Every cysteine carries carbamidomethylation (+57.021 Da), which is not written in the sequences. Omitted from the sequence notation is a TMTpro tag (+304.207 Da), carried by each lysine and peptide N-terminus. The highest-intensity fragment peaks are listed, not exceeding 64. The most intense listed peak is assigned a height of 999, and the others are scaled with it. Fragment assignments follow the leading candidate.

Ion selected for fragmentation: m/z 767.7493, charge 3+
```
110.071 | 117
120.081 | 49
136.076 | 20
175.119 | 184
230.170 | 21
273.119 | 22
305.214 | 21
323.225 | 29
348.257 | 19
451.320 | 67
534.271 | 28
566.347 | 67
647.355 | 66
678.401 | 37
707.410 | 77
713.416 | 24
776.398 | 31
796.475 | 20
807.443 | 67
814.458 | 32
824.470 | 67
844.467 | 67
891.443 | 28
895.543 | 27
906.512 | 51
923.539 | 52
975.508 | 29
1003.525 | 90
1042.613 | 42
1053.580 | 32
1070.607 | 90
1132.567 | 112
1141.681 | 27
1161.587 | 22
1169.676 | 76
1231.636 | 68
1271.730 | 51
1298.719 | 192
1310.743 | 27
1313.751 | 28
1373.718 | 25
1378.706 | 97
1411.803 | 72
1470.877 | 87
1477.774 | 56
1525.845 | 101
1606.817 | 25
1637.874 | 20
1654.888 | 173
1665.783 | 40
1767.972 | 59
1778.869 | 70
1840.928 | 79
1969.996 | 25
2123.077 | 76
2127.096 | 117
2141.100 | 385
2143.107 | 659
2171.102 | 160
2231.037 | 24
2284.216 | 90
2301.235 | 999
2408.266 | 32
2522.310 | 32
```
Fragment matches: immonium H 110.071, immonium F 120.081, y1 175.119, y2-NH3 273.119, cleaved tag 305.214, y4 534.271, y5 647.355, b3-NH3 678.401, y6 776.398, a4 796.475, b4-NH3 807.443, b4 824.470, a5 895.543, b5-NH3 906.512, b5 923.539, y8 1003.525, a6 1042.613, b6-NH3 1053.580, b6 1070.607, y9 1132.567, a7 1141.681, b7 1169.676, y10 1231.636, b8 1298.719, y11 1378.706, b9 1411.803, y12 1477.774, b10 1525.845, y13 1606.817, b11-NH3 1637.874, b11 1654.888, b12 1767.972, y15 1840.928, prec 2301.235
Best hit: RPHEVFVELNELMLDR
Est. probability: 99%
Modifications: only the fixed ones
Elemental formula: C96[13C]7H166N26[15N]2O29S
Precursor error: -0.5 ppm
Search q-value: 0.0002
Protein: Anion exchange protein 3 (Slc4a3, P23348)
Protein's organism: Rattus norvegicus
Measured neutral mass: 2300.226 Da

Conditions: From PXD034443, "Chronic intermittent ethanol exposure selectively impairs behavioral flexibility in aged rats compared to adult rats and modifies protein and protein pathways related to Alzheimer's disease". Sample species: Rattus norvegicus. Experimental condition: material: hippocampus; time: aged (70 weeks old at start); tmt mix: ethanol gavage and water gavage rats; fraction: 1. Protease for the digest: trypsin. The spectra were recorded on Q Exactive HF.